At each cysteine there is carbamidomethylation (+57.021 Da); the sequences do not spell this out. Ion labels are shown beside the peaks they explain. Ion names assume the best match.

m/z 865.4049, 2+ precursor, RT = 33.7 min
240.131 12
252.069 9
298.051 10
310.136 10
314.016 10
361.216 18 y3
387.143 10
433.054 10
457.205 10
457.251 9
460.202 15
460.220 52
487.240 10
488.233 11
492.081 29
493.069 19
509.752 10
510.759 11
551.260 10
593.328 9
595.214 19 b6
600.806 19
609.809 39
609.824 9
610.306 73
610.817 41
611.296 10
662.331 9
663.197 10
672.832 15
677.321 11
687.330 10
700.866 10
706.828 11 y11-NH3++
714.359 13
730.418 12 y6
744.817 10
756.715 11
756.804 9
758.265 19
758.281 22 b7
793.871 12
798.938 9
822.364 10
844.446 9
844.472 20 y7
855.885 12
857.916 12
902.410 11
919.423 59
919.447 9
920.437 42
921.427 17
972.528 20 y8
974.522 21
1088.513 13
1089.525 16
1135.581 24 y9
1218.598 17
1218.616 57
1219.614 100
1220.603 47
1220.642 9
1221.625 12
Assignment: DGGAMYYQNQQIVSR
P(correct): 0.90
Modified residues: none
Chemical formula: C73H112N22O25S
Monoisotopic mass: 1728.7890 Da
Precursor error: +3.6 ppm
Explained intensity: 12%
Protein: Vitamin B12 import ATP-binding protein BtuD (NEF87_004693, A0ABY6HYE2)
Location: 308-322
Organism: Candidatus Lokiarchaeum
Residues the ladder does not order: D1-Y6, Q10-I12, V13-R15

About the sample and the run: The sample derives from Candidatus Lokiarchaeum ossiferum. Conditions of this sample: material: formaldehyde-crosslinked cell lysate; treatment: anti-Lokiactin antibody pull-down; extract: immunoprecipitation, on-bead digest. Proteolytic enzyme: trypsin. Measurements were performed with timsTOF HT as the instrument.